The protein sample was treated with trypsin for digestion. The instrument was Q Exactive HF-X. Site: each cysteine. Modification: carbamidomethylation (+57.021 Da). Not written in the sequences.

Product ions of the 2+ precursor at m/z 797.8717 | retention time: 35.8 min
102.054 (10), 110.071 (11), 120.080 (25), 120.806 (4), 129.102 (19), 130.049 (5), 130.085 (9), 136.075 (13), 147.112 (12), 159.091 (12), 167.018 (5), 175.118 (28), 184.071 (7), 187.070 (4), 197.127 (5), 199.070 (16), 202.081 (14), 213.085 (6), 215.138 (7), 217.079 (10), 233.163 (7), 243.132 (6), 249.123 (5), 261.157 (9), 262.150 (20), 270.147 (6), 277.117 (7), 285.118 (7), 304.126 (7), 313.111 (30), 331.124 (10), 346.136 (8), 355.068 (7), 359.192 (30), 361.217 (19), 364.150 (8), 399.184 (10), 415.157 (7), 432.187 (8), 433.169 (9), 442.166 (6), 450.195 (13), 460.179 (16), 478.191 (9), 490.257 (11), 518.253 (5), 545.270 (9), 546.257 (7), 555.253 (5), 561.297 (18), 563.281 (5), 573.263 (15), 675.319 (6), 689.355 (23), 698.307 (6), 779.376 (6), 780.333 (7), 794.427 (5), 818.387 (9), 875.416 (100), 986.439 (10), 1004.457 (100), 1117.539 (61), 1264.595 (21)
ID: GGSEFLEGEQAEVSR, confident
Chemical formula: C66H103N19O27
Calculated mass: 1593.7271 Da
Error: +1.1 ppm
Bond coverage: 12 of 14
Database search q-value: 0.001
Measured neutral mass: 1593.729 Da
Specificity: one end was not made by the enzyme
Stretches of unproven order: G1-S3
Fragment matches:
175.118	y1
262.150	y2
361.217	y3
490.257	y4
561.297	y5
689.355	y6
818.387	y7
875.416	y8
1004.457	y9
1117.539	y10
1264.595	y11
202.081	b3
331.124	b4
478.191	b5
986.439	y9-H2O
184.071	b3-H2O
313.111	b4-H2O
460.179	b5-H2O
573.263	b6-H2O
450.195	a5
187.070	int. EG
199.070	int. SE-H2O
215.138	int. LE-CO
217.079	int. SE
233.163	int. FL-CO
243.132	int. LE
249.123	int. EF-CO
261.157	int. FL
277.117	int. EF
346.136	int. SEF-H2O
364.150	int. SEF
102.054	imm(E)
120.080	imm(F)